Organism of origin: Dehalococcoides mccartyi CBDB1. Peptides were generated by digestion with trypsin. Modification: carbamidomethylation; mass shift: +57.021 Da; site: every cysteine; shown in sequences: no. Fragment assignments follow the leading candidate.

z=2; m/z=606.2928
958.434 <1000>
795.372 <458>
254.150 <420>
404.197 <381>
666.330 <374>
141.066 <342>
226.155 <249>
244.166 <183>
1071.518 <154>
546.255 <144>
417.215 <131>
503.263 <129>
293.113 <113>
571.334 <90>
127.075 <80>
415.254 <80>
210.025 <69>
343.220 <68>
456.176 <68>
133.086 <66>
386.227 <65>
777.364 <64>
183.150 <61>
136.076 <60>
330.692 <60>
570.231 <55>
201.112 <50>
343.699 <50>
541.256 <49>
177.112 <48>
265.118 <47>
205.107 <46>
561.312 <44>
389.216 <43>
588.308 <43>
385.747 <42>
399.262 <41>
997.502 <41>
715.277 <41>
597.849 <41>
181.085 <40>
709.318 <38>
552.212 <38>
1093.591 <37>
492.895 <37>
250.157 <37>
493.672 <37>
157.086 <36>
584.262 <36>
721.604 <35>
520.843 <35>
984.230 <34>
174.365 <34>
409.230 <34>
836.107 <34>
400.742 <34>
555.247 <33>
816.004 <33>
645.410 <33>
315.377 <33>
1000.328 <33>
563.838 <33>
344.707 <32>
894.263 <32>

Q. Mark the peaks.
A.
mz,ion
244.166,y2 +PK
404.197,y3 +C
503.263,y4 +V
666.330,y5 +Y
795.372,y6 +E
958.434,y7 +Y
1071.518,y8 +I
141.066,b1 +(carb)-P
254.150,b2 +I
417.215,b3 +Y
546.255,b4 +E
709.318,b5 +Y
777.364,y6-H2O
226.155,a2
389.216,a3
265.118,int. YE-CO
293.113,int. YE
456.176,int. YEY
552.212,int. EYVC
555.247,int. YEYV
136.076,immonium Y

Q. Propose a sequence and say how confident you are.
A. (carb)-PIYEYVCPK
Match probability: 85%

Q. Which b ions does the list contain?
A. b1, b2, b3, b4 and b5.

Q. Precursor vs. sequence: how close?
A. The calculated m/z is 606.2919, so the error is +1.5 ppm.

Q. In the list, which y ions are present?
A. y2, y3, y4, y5, y6, y7 and y8.